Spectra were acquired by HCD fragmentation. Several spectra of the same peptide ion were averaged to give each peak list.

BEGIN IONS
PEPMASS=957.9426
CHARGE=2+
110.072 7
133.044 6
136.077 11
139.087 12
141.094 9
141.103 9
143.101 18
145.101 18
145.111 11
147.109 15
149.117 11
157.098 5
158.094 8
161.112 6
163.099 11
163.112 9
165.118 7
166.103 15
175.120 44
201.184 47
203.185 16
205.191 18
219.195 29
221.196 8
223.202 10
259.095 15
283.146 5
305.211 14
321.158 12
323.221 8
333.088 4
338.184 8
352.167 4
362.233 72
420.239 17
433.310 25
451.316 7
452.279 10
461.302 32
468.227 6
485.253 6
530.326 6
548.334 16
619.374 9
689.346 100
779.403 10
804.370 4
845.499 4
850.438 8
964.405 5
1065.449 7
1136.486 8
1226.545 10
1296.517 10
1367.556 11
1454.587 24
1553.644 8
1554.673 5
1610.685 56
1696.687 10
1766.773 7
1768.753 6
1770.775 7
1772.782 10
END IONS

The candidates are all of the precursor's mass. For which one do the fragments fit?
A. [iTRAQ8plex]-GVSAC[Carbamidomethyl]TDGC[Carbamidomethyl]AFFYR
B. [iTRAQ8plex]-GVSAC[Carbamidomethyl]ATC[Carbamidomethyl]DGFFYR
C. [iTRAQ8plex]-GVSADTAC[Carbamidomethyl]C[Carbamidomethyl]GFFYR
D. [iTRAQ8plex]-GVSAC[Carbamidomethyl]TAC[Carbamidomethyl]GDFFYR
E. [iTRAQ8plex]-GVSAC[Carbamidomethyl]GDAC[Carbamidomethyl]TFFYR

The answer is B. b and y ions matched in the spectrum: 13 for A, 19 for B, 13 for C, 15 for D and 14 for E.

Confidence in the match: secure
Labelled peaks: 689.346 = y5, 362.233 = b1, 175.120 = y1, 461.302 = b2, 433.310 = a2, 1454.587 = y12, 548.334 = b3, 305.211 = whole tag, 321.158 = y2-NH3, 1367.556 = y11, 136.077 = Imm-Y, 1296.517 = y10, 1226.545 = b9, 779.403 = b5, 619.374 = b4, 1136.486 = y9, 338.184 = y2, 158.094 = y1-NH3, 850.438 = b6, 1553.644 = y13, 1065.449 = y8, 468.227 = y3-NH3, 133.044 = Imm-C(cam), 530.326 = b3-H2O, 485.253 = y3, 964.405 = y7, 352.167 = internal GFF, 804.370 = y6, 333.088 = internal C[Carbamidomethyl]DG